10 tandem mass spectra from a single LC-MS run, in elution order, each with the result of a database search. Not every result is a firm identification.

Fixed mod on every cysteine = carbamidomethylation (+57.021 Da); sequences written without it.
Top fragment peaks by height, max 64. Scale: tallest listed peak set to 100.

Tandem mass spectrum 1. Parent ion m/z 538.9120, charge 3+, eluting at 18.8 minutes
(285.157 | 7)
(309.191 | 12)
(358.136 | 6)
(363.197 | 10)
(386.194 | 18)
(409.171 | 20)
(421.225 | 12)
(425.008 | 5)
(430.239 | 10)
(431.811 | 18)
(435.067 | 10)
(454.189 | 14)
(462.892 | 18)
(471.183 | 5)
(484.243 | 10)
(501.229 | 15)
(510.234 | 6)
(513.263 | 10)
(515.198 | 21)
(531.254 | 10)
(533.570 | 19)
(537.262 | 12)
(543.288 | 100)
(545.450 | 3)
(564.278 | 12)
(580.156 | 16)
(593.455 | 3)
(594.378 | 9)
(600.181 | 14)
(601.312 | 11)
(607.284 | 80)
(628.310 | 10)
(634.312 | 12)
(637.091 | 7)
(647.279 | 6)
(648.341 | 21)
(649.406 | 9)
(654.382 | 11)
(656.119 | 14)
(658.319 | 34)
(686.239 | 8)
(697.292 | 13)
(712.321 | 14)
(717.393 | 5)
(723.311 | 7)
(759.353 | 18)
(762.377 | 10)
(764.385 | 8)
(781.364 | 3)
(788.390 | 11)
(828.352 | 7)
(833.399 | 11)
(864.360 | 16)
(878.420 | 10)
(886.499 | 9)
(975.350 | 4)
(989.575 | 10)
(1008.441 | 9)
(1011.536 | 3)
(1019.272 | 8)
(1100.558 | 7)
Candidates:
1. YKQEVNMDPM[+15.9949]STR: 0.90
Molecular formula: C66H107N19O24S2; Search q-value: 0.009; Source protein: Complement C3 (LOC115177199, A0A674DTC4)
Peak assignments: 363.197 is y(3), 510.234 is y(4), 531.254 is b(4)-H2O, 543.288 is y(5)-CH4SO, 607.284 is y(5), 648.341 is b(5), 762.377 is b(6), 1008.441 is b(8)

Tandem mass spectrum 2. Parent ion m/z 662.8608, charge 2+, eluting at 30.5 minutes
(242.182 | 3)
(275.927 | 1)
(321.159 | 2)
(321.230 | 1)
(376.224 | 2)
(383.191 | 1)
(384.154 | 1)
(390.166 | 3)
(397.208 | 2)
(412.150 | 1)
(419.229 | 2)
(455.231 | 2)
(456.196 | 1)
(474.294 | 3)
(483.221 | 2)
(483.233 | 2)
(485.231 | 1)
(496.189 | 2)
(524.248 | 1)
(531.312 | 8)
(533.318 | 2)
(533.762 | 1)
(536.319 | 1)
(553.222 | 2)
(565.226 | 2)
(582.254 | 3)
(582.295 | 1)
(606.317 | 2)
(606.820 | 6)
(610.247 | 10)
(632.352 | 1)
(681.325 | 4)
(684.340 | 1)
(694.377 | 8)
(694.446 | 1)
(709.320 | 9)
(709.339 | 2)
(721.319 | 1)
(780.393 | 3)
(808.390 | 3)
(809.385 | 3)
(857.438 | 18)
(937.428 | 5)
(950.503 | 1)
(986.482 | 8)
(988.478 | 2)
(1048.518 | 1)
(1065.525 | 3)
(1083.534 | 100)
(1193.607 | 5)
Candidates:
1. LKPEYYGVVEK: 0.99
Molecular formula: C63H97N13O18; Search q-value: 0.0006
Peak assignments: 242.182 is b(2), 321.230 is b(3)-H2O, 384.154 is YYG internal, 390.166 is PEY internal, 419.229 is YGVV internal, 474.294 is y(4), 483.221 is YYGV internal, 485.231 is y(8)-NH3++, 531.312 is y(5), 533.762 is y(9)-NH3++, 606.317 is y(10)++, 610.247 is PEYYG internal, 694.377 is y(6), 709.320 is PEYYGV internal, 857.438 is y(7), 950.503 is b(8), 986.482 is y(8), 1065.525 is y(9)-H2O, 1083.534 is y(9), 1193.607 is y(10)-H2O

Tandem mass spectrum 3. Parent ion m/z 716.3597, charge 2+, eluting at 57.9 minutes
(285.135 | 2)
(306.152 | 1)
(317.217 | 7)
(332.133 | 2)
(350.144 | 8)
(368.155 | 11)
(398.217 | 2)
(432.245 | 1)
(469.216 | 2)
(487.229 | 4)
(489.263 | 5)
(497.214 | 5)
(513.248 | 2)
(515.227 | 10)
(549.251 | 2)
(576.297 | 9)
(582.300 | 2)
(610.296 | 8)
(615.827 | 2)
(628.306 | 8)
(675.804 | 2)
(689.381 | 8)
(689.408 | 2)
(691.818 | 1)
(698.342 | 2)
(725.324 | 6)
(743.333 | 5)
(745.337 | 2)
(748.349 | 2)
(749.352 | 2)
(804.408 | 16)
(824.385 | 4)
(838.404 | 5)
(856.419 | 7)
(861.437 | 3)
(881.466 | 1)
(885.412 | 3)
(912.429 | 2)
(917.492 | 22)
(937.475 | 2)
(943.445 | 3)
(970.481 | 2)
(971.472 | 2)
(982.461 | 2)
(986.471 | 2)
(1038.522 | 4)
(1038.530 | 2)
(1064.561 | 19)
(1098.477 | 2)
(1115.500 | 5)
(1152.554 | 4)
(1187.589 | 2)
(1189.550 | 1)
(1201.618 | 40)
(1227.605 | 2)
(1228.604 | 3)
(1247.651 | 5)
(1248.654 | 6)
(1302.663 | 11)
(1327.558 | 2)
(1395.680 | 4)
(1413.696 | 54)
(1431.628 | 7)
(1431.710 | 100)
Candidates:
1. NDRELDLTEAQK: 0.90
Molecular formula: C58H98N18O24; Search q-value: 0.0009
Peak assignments: 487.229 is a(4), 497.214 is b(4)-H2O, 515.227 is b(4), 576.297 is y(5), 610.296 is b(5)-H2O, 628.306 is b(5), 689.381 is y(6), 725.324 is b(6)-H2O, 743.333 is b(6), 804.408 is y(7), 838.404 is b(7)-H2O, 856.419 is b(7), 917.492 is y(8), 1431.710 is precursor

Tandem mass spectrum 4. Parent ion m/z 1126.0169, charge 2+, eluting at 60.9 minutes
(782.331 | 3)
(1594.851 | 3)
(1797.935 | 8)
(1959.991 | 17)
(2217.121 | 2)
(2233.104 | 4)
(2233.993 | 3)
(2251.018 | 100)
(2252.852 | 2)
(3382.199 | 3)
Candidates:
1. CFQFQAPHVENEEVQNFK: 0.60
Peak assignments: 782.331 is b(6), 2251.018 is precursor

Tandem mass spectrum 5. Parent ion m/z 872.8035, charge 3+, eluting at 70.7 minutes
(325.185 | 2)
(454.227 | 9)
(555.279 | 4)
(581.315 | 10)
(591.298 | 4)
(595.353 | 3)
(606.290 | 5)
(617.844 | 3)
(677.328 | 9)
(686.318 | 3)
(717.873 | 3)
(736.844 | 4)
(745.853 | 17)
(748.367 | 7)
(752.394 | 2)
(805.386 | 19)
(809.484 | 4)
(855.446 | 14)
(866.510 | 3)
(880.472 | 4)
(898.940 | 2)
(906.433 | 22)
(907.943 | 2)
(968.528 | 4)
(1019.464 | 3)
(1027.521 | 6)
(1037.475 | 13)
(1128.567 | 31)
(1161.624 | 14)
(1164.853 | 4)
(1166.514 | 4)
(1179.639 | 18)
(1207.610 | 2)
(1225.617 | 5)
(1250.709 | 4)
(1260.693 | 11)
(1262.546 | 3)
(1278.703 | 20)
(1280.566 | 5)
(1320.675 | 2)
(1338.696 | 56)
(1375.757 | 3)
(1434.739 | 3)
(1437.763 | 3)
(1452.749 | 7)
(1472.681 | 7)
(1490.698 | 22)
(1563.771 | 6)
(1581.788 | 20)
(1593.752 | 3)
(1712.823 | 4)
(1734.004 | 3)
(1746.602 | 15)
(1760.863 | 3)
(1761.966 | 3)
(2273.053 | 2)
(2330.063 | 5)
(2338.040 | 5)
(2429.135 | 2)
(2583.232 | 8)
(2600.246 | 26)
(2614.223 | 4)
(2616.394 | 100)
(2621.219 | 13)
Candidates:
1. LREPVTLGPDTVPICLPQQHFAK: 0.90
Molecular formula: C118H190N32O33S; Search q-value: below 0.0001; Source protein: Coagulation factor VIIi (F7, A0A674EQV7)
Peak assignments: 581.315 is b(11)-H2O++, 595.353 is b(5), 809.484 is b(7), 855.446 is y(7), 866.510 is b(8), 968.528 is y(8), 1128.567 is y(9), 1161.624 is b(11)-H2O, 1179.639 is b(11), 1250.709 is a(12), 1260.693 is b(12)-H2O, 1278.703 is b(12), 1338.696 is y(11), 1375.757 is b(13), 1437.763 is y(12), 1761.966 is b(16), 2616.394 is precursor
Likely interfering peptide: ATVTELHQFTPLNEMTGAAQMEAK [z=3] - 606.290 is y(5), 677.328 is y(6), 748.367 is y(7), 752.394 is b(7), 805.386 is y(8), 906.433 is y(9), 1027.521 is b(9), 1037.475 is y(10), 1166.514 is y(11), 1225.617 is b(11), 1280.566 is y(12), 1452.749 is b(13), 1490.698 is y(14), 1581.788 is b(14), 1712.823 is b(15)

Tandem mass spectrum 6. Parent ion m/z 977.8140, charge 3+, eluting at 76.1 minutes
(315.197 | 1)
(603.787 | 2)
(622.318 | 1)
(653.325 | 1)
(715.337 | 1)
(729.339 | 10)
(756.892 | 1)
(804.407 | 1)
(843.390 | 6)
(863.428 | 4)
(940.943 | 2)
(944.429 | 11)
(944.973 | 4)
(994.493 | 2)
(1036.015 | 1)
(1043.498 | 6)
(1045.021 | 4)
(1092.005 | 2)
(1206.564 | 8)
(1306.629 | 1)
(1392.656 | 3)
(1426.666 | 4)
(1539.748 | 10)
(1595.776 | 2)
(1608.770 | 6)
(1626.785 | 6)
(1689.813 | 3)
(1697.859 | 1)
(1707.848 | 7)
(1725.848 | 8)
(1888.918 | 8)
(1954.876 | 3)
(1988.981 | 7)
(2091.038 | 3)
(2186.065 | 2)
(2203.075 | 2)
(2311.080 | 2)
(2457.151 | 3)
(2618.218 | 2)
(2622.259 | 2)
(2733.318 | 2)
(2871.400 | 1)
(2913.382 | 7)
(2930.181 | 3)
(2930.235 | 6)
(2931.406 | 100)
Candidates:
1. TPLYFKPGM[+15.9949]PYDISVYVTNPDDSPAK: 0.99
Molecular formula: C135H199N29O42S; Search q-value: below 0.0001
Peak assignments: 315.197 is y(3), 603.787 is y(11)++, 622.318 is b(5), 653.325 is y(12)++, 729.339 is y(7), 843.390 is y(8), 863.428 is b(15)++, 940.943 is y(17)++, 944.429 is y(9), 944.973 is b(16)++, 994.493 is b(17)++, 1036.015 is b(18)-H2O++, 1043.498 is y(10), 1045.021 is b(18)++, 1206.564 is y(11), 1392.656 is y(13), 1426.666 is b(12), 1539.748 is b(13), 1608.770 is b(14)-H2O, 1626.785 is b(14), 1697.859 is a(15), 1707.848 is b(15)-H2O, 1725.848 is b(15), 1888.918 is b(16), 2186.065 is b(19)-NH3, 2203.075 is b(19), 2457.151 is y(22), 2733.318 is y(24), 2931.406 is precursor

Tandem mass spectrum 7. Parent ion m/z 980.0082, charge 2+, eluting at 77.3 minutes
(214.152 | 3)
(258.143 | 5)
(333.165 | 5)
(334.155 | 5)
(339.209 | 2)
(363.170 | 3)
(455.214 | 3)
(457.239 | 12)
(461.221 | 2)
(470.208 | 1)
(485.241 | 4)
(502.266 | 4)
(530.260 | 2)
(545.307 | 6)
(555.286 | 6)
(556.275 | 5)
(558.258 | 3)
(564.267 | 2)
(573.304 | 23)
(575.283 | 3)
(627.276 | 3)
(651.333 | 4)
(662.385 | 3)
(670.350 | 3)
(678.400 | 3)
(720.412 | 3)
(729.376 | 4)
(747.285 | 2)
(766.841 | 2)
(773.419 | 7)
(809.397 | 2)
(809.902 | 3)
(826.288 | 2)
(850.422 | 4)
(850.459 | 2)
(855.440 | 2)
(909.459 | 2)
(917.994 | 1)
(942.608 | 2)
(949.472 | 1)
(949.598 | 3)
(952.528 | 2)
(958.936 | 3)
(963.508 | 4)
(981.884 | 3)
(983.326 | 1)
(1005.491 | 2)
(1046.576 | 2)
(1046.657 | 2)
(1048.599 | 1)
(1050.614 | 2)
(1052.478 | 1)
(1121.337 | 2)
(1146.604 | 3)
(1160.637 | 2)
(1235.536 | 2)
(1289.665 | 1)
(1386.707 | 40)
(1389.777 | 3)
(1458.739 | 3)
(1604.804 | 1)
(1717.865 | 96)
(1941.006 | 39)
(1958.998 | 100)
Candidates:
1. QLPYAPENPVSLLSSSEK: 0.90
Molecular formula: C87H139N21O30; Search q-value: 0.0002
Peak assignments: 214.152 is a(2), 258.143 is y(2)-H2O, 339.209 is b(3), 485.241 is b(4)-NH3, 502.266 is b(4), 545.307 is a(5), 555.286 is b(5)-H2O, 556.275 is b(5)-NH3, 558.258 is PYAPE internal, 573.304 is b(5), 670.350 is b(6), 729.376 is y(14)++, 850.422 is y(16)-H2O++, 850.459 is y(8), 1046.576 is y(10), 1160.637 is y(11), 1289.665 is y(12), 1386.707 is y(13), 1717.865 is y(16), 1958.998 is precursor

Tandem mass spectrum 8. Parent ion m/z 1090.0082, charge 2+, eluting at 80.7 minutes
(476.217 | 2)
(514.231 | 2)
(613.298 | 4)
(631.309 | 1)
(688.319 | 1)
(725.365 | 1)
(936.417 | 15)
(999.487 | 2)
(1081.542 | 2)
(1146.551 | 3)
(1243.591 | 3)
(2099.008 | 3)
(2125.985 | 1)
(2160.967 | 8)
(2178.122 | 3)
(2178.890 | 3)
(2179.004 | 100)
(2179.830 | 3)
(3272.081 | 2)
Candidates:
1. EPSAFVGSSGNPIPDTFDWR: 0.90
Molecular formula: C98H139N25O32; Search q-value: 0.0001; Source protein: Cathepsin S (CTSS, A0A674D1D0)
Peak assignments: 476.217 is y(3), 514.231 is b(5)-H2O, 613.298 is b(6)-H2O, 631.309 is b(6), 688.319 is b(7), 936.417 is y(7), 1146.551 is y(9), 1243.591 is b(13), 2179.004 is precursor

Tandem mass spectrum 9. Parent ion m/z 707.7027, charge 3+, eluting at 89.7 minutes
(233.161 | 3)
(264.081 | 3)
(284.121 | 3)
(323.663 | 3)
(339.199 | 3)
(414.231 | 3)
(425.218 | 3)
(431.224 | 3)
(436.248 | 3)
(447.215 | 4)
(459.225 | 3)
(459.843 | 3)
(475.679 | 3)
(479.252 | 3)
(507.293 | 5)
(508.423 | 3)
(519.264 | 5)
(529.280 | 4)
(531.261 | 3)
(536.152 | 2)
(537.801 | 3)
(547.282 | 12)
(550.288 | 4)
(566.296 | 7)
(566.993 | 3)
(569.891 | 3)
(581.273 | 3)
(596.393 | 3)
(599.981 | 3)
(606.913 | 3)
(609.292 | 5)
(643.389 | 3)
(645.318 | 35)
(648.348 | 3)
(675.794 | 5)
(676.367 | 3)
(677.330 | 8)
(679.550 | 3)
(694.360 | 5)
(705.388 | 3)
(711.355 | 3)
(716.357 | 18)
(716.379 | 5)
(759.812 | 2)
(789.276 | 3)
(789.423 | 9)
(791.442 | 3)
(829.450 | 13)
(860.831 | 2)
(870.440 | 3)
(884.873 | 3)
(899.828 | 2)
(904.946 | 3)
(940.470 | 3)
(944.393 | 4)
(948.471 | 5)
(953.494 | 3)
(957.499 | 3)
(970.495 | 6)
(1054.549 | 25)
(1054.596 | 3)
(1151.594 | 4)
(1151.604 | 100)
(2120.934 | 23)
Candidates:
1. QISFAFLYPPQLAPTQDGK: 0.99
Molecular formula: C100H149N23O28; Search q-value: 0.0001
Peak assignments: 339.199 is PQL internal, 447.215 is y(4), 459.225 is b(4)-NH3, 479.252 is y(9)++, 507.293 is PPQLA internal, 519.264 is y(10)-NH3++, 529.280 is b(5)-H2O, 547.282 is b(5), 645.318 is y(6), 677.330 is b(6)-NH3, 694.360 is b(6), 705.388 is y(13)-H2O++, 716.357 is y(7), 789.423 is b(7)-H2O, 829.450 is y(8), 940.470 is y(17)++, 953.494 is b(8)-NH3, 957.499 is y(9), 970.495 is b(8), 1054.549 is y(10), 1151.604 is y(11)

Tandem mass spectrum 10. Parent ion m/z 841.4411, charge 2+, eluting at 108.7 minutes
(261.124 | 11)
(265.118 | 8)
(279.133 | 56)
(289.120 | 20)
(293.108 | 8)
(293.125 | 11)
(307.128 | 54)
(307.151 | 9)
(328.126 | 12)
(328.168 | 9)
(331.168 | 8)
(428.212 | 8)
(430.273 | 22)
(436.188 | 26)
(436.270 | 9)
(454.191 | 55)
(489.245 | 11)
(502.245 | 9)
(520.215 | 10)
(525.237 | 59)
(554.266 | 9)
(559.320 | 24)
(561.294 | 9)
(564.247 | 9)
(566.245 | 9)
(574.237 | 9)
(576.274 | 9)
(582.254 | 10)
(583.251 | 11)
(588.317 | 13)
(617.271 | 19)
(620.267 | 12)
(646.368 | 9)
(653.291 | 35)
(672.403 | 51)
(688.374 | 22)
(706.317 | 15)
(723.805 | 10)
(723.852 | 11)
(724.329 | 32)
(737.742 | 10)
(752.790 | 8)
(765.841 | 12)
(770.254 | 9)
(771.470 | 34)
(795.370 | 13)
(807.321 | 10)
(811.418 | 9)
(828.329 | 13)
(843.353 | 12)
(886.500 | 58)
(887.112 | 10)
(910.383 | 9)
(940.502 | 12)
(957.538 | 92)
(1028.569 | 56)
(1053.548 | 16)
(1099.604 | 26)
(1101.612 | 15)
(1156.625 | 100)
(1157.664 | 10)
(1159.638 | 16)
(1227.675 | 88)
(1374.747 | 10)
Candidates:
1. QLFHFLLEGAAGHGGK: 0.45
2. SEKVGRWPHRPM[+15.9949]GK with an M+1 precursor: 0.10
Peak assignments, assuming the first: 1028.569 is b(8), 1156.625 is b(10), 1227.675 is b(11)

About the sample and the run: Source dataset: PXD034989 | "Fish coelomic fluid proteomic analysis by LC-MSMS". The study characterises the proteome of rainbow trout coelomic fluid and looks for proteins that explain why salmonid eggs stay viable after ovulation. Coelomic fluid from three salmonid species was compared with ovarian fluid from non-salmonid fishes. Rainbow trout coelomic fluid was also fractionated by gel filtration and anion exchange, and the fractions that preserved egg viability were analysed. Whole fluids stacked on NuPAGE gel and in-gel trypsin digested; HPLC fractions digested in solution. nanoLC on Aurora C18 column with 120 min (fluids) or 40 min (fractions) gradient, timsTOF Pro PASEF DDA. The protein sample was treated with trypsin for digestion. Measurements were performed with timsTOF Pro as the instrument.